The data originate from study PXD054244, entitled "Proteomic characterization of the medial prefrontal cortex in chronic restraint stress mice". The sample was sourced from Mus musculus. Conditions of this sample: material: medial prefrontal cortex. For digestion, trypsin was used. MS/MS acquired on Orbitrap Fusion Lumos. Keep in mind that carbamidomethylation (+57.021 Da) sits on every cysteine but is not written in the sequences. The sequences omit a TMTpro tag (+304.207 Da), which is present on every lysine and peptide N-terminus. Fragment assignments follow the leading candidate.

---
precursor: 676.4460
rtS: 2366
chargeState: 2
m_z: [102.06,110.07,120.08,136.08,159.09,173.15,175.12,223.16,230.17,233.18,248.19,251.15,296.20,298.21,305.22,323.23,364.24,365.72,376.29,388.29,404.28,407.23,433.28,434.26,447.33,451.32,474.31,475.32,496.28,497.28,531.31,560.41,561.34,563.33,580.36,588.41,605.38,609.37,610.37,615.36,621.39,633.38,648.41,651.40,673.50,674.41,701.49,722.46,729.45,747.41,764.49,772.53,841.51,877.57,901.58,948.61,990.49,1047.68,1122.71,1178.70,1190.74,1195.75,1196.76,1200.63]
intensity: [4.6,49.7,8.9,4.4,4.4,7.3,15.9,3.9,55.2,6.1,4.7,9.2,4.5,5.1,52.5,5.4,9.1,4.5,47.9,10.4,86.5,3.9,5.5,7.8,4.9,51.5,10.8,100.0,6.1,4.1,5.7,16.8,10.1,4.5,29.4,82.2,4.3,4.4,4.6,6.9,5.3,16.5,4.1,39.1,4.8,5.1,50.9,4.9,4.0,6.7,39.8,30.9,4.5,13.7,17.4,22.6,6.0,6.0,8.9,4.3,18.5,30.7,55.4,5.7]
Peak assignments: y(1)+ +K at 451.32; y(2)+ +E at 580.36; y(3)+ +A at 651.40; y(4)+ +L at 764.49; y(5)+ +I at 877.57; y(6)+ +A at 948.61; b(1)+ +V at 404.28; b(2)+ +A at 475.32; b(3)+ +I at 588.41; b(4)+ +L at 701.49; b(5)+ +A at 772.53; b(6)+ +E at 901.58; y(2)-NH3+ at 563.33; a(1)+ at 376.29; a(2)+ at 447.33; a(3)+ at 560.41; a(4)+ at 673.50; internal AIL at 298.21; imm. E at 102.06; cleaved tag at 305.22
Best match: VAILAEK, 99%
Intensity explained: 60%
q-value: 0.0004
Observed mass: 1350.877 Da